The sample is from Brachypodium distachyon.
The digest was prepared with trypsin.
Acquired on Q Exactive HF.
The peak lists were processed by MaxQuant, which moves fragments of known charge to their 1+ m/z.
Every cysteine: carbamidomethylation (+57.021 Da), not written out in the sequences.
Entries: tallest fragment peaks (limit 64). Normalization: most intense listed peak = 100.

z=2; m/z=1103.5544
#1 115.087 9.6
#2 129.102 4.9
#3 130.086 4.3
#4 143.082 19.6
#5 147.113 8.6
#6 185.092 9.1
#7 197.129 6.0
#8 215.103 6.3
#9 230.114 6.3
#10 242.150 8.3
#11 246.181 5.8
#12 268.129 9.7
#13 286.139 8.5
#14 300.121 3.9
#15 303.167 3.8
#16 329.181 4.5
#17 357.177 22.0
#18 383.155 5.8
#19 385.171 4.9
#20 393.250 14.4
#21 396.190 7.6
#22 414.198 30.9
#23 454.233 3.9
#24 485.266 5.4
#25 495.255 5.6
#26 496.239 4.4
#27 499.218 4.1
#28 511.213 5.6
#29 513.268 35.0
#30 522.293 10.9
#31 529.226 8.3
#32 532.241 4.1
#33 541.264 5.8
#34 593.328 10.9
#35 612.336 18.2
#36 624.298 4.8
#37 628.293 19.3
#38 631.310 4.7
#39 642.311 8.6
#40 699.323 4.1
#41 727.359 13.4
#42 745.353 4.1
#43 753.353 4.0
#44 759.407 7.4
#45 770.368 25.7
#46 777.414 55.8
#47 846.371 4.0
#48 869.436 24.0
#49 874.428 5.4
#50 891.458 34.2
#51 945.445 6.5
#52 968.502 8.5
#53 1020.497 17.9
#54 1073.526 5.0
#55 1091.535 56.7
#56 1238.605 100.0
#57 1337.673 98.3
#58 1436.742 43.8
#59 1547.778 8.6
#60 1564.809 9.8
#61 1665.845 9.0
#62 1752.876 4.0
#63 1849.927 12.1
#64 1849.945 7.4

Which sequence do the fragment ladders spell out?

Neutral precursor mass: 2205.094 Da, from m/z 1103.5544 at charge 2+.

y series read C-terminus first; origin at water plus a proton (19.018):
y1 147.113: +128.095 = K
y2 246.181: +99.068 = V
y3 393.250: +147.069 = F
y4 522.293: +129.043 = E
y5 593.328: +71.035 = A
y7 777.414: +184.086 = a gap that may be P + S (this step gives no order)
y8 891.458: +114.044 = N
y9 1020.497: +129.039 = E
y10 1091.535: +71.038 = A
y11 1238.605: +147.070 = F
y12 1337.673: +99.068 = V
y13 1436.742: +99.069 = V
y14 1564.809: +128.067 = Q
y15 1665.845: +101.036 = T
y16 1752.876: +87.031 = S
y17 1849.927: +97.051 = P
Subtract the last y ion from the whole peptide (MH+): 356.17 = a gap, left open

b ions read from the N-terminal end; the starting point is a proton (1.007):
b2 143.082: +142.075 = a mass that would fit A + A
b3 242.150: +99.068 = V
b4 357.177: +115.027 = D
b5 454.233: +97.056 = P
b6 541.264: +87.031 = S
b7 642.311: +101.047 = T
b8 770.368: +128.057 = Q
b9 869.436: +99.068 = V
b10 968.502: +99.066 = V

These singly charged ions give only part of the sequence: {142.075}VDPSTQVVFAEN{184.086}AEFVK.

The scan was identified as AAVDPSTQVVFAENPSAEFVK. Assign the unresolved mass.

AA weighs 142.074, for the gap of 142.075.
PS weighs 184.085, for the gap of 184.086.
Whole peptide: calculated 2205.095 Da, measured 2205.094.

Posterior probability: 0.99
Explained peaks: 147.113 (y(1)); 246.181 (y(2)); 393.250 (y(3)); 522.293 (y(4)); 593.328 (y(5)); 777.414 (y(7)); 891.458 (y(8)); 1020.497 (y(9)); 1091.535 (y(10)); 1238.605 (y(11)); 1337.673 (y(12)); 1436.742 (y(13)); 1564.809 (y(14)); 1665.845 (y(15)); 1752.876 (y(16)); 1849.927 (y(17)); 143.082 (b(2)); 242.150 (b(3)); 357.177 (b(4)); 454.233 (b(5)); 541.264 (b(6)); 642.311 (b(7)); 770.368 (b(8)); 869.436 (b(9)); 968.502 (b(10)); 129.102 (y(1)-18); 130.086 (y(1)-17); 759.407 (y(7)-18); 874.428 (y(8)-17); 1073.526 (y(10)-18); 1547.778 (y(14)-17); 624.298 (b(7)-18); 115.087 (a(2)); 329.181 (a(4)); 513.268 (a(6)); 185.092 (PS internal); 215.103 (VD internal); 230.114 (TQ internal); 286.139 (AVD internal); 300.121 (DPS internal); 385.171 (PSAE internal); 414.198 (PSTQ internal); 532.241 (PSAEF internal); 612.336 (PSTQVV internal); 631.310 (PSAEFV internal)